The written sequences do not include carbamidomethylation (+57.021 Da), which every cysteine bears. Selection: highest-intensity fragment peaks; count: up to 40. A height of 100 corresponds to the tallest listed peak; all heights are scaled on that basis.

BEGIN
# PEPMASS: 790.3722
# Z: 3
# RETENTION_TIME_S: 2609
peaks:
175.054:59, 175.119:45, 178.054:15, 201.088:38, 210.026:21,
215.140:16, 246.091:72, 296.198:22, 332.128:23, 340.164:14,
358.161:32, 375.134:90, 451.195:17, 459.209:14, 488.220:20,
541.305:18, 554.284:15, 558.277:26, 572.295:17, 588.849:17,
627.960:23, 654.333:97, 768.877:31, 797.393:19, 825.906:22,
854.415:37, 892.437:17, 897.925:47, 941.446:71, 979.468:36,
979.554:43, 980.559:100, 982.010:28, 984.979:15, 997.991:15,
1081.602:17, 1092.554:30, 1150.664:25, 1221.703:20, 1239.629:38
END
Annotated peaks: 654.33 = y6, 375.13 = b3, 246.09 = b2, 941.45 = y19++, 175.05 = b1, 897.93 = y18++, 175.12 = y1, 201.09 = int(AE), 1239.63 = y11, 854.42 = y17++, 979.47 = y9, 768.88 = y14++, 1092.55 = y10, 825.91 = y16++, 488.22 = b4, 797.39 = y15++, 892.44 = y8, 997.99 = y20++, 459.21 = int(HPSH)
Top candidate: [Carbamyl]-MAELSSGGGPAEFLSTHPSHGTR (90%)
Mods: carbamylation on the N-terminus
Theoretical neutral mass: 2368.0866 Da
Precursor mass error: +3.4 ppm
Matched intensity: 60%

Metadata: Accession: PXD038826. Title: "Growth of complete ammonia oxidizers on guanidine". Source species: Candidatus Nitrospira inopinata. Peptides were produced with trypsin as the protease. MS instrument: Q Exactive HF | fragmentation: HCD.